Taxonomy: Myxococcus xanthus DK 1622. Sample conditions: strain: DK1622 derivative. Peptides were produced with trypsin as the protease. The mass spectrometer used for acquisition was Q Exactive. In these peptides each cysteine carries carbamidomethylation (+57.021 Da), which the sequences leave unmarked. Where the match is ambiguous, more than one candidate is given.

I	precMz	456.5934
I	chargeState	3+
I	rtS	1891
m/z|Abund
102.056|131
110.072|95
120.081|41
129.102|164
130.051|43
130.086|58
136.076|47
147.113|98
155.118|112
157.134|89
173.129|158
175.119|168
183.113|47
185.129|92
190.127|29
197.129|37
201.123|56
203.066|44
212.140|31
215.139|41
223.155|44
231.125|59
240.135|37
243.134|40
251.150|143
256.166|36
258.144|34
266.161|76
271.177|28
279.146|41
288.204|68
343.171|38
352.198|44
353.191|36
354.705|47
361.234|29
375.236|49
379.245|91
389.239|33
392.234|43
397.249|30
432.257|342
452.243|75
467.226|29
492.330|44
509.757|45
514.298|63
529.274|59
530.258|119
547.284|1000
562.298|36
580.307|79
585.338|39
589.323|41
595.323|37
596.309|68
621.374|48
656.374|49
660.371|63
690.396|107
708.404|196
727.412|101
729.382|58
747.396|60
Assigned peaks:
547.284 → y5
432.257 → y4
708.404 → b6
175.119 → y1
173.129 → int. SI-CO
102.056 → immonium E
530.258 → y5-NH3
690.396 → b6-H2O
110.072 → immonium H
379.245 → b3
266.161 → b2
288.204 → y2
660.371 → y6
747.396 → y7
529.274 → y5-H2O
201.123 → int. SI
375.236 → y3
621.374 → b5
354.705 → b6^2
183.113 → int. SI-H2O
492.330 → b4
215.139 → int. LE-CO
243.134 → int. LE
240.135 → int. GSL-H2O
258.144 → int. GSL
361.234 → b3-H2O
190.127 → b3^2
271.177 → y2-NH3
Best hit: KHILESIDGSLR
ID confidence: near certain, 99%
Elemental formula: C59H102N18O19
Calculated mass: 1366.7569 Da
Explained intensity: 61%
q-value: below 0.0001
Source protein: Oxidoreductase, aldo/keto reductase family (MXAN_6482, Q1CYB9)
Species: Myxococcus xanthus
Precursor neutral mass: 1366.758 Da
Probable second peptide in the scan: IHTVELNDGEKAELEK (4+), giving y1 147.113, b2 251.150, b3 352.198, y3 389.239, b5 580.307, y5 589.323